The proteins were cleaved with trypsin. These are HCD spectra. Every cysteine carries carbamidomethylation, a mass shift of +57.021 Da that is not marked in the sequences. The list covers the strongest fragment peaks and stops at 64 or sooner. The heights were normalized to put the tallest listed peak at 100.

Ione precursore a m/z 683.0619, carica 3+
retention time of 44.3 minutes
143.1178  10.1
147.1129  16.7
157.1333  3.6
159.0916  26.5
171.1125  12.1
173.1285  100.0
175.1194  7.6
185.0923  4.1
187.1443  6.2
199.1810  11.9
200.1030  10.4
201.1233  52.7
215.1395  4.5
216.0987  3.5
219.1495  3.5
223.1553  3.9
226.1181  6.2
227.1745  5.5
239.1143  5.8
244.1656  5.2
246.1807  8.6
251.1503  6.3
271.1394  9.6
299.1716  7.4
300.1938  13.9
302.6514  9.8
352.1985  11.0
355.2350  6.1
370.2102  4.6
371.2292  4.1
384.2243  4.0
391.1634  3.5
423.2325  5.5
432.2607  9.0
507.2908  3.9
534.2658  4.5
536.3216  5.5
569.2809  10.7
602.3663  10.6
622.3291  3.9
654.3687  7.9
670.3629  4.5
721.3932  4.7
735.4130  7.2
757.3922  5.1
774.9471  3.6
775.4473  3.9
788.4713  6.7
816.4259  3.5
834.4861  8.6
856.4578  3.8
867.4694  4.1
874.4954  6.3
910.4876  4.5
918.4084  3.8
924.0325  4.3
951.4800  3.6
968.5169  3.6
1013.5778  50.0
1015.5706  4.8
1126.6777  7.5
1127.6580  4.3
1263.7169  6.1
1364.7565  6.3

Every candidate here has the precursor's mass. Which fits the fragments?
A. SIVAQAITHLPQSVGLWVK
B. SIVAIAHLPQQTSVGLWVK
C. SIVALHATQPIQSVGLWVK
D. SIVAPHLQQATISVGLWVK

The answer is SIVAQAITHLPQSVGLWVK, option A. The matched b and y ions number 15 for A, 10 for B, 11 for C and 10 for D.

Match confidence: firm, 99%
Matched peaks: 143.12 (internal-VA-CO) | 147.11 (y1) | 159.09 (imm. W) | 171.11 (internal-VA) | 173.13 (a2) | 187.14 (internal-IT-CO) | 200.10 (internal-AQ) | 201.12 (b2) | 215.14 (internal-IT) | 216.10 (internal-QS) | 223.16 (internal-HL-CO) | 226.12 (internal-PQ) | 239.11 (internal-TH) | 246.18 (y2) | 251.15 (internal-HL) | 271.14 (internal-AQA) | 299.17 (internal-VAQ) | 300.19 (b3) | 352.20 (internal-ITH) | 370.21 (internal-VAQA) | 371.23 (b4) | 384.22 (internal-AQAI) | 423.23 (internal-AITH) | 432.26 (y3) | 507.29 (y9^2) | 602.37 (y5) | 774.95 (y14^2) | 775.45 (y14^2 13C) | 788.47 (y7) | 874.50 (y16^2) | 924.03 (y17^2) | 1013.58 (y9) | 1263.72 (y11) | 1364.76 (y12)